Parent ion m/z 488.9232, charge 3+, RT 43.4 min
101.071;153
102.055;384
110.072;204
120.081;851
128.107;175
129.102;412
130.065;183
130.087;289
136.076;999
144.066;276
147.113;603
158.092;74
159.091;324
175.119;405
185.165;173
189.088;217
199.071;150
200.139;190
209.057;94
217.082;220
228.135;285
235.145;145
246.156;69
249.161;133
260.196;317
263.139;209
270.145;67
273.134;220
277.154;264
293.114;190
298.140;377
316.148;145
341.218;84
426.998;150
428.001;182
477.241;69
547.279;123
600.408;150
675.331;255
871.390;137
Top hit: DTVYEEQINILK (very likely)
Modified residues: none
Calculated monoisotopic mass: 1463.7508 Da
Share of listed intensity explained: 45%
Bonds covered: 5 of 11
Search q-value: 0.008
Source protein: Unconventional myosin-Vb (MYO5B, Q9ULV0)
Protein positions: 570-581
Species: Homo sapiens
Measured neutral mass: 1463.748 Da
Order not shown by the fragments: D1-T2, Y4-Q7, I8-I10
Explained peaks:
m/z 101.071: Imm-Q
m/z 102.055: Imm-E
m/z 129.102: y1-H2O
m/z 130.087: y1-NH3
m/z 136.076: Imm-Y
m/z 147.113: y1
m/z 189.088: a2
m/z 199.071: b2-H2O
m/z 217.082: b2
m/z 260.196: y2
m/z 298.140: b3-H2O
m/z 316.148: b3
m/z 341.218: int(INI)
m/z 600.408: y5

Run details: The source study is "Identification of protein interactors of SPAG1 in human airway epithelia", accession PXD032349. This one is from Homo sapiens. The digesting enzyme was trypsin. Fragmentation was carried out by HCD, with Q Exactive HF as the instrument.